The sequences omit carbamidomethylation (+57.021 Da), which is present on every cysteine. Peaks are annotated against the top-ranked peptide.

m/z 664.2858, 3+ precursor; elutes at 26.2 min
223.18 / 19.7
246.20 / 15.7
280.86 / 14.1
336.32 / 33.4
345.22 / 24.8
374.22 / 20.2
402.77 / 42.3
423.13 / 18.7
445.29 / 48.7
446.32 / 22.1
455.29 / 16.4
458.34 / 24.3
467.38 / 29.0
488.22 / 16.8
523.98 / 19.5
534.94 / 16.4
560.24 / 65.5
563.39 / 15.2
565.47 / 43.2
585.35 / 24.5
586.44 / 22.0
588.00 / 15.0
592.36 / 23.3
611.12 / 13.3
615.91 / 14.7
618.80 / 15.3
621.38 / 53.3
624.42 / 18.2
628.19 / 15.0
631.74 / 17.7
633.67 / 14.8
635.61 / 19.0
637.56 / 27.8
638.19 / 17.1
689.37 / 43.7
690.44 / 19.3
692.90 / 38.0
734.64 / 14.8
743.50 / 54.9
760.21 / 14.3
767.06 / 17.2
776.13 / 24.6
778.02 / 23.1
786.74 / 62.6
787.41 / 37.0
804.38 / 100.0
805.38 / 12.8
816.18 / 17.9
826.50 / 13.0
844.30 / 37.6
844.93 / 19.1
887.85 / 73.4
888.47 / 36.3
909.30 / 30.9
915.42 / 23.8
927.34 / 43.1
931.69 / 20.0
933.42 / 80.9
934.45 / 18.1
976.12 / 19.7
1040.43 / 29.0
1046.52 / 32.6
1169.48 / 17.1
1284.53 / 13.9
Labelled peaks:
- 246.20: y2+
- 374.22: y3+
- 445.29: y4+
- 223.18: y4++
- 560.24: y5+
- 280.86: y5++
- 689.37: y6+
- 345.22: y6++
- 804.38: y7+
- 402.77: y7++
- 933.42: y8+
- 467.38: y8++
- 1046.52: y9+
- 523.98: y9++
- 776.13: y14++
- 563.39: y15+++
- 887.85: y16++
- 592.36: y16+++
- 931.69: y17++
- 621.38: y17+++
- 844.30: b8+
- 909.30: b17++
- 787.41: y7-NH3+
- 915.42: y8-H2O+
- 767.06: y14-H2O++
- 423.13: b4-H2O+
- 611.12: b6-H2O+
- 927.34: b9-H2O+
- 1040.43: b10-H2O+
- 1169.48: b11-H2O+
- 585.35: b11-H2O++
- 1284.53: b12-H2O+
- 690.44: y6+ isotope
- 805.38: y7+ isotope
- 934.45: y8+ isotope
Ranked matches:
1. ESSDSTNTTIEDEDAKAR with a sodium ion in place of a proton (+21.982 Da) (unlocalised) (90%)

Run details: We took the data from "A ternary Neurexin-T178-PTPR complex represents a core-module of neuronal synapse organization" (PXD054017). Species in the dataset: Mus musculus and Rattus norvegicus. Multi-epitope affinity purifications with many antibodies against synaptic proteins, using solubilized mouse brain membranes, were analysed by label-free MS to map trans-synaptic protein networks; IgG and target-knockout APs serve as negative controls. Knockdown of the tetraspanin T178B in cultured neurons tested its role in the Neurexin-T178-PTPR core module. Sample details: material: brain membrane fraction; genotype: NRX3 knockout; treatment: affinity purification with anti-NRX3; method: Orbitrap Elite, CID top10. Digestion of the proteins employed trypsin. Fragmentation mode: CID. The fragment scans are low resolution (about ±0.5 m/z).